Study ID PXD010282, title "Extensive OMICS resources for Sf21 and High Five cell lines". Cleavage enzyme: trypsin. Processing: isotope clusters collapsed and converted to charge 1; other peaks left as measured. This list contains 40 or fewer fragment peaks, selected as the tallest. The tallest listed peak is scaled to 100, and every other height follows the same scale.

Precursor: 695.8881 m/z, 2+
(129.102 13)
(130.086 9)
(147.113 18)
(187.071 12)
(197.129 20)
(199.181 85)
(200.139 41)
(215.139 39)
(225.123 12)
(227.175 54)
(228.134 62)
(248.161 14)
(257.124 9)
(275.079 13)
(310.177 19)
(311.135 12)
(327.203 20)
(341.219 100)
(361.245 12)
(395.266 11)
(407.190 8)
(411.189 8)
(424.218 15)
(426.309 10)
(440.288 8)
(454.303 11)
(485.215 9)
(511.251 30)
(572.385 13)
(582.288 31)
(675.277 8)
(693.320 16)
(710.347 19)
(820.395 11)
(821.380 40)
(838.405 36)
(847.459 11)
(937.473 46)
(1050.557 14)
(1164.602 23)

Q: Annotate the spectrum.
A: 341.219 [b3+]; 199.181 [a2+]; 228.134 [internal LN]; 227.175 [b2+]; 937.473 [y8+]; 200.139 [internal LN-CO]; 821.380 [y7-NH3+]; 838.405 [y7+]; 582.288 [y5+]; 511.251 [y4+]; 1164.602 [y10+]; 327.203 [internal NLV]; 710.347 [y6+]; 310.177 [y2+]; 147.113 [y1+]; 693.320 [y6-NH3+]; 424.218 [y3+]; 1050.557 [y9+]; 129.102 [y1-H2O+]; 454.303 [b4+]; 820.395 [y7-H2O+]; 426.309 [a4+]; 130.086 [y1-NH3+]; 257.124 [internal QQ]; 440.288 [internal LNLV]; 407.190 [y3-NH3+]; 411.189 [y7-NH3++]

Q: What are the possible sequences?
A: ILNLVQQASNYK, very high, 99%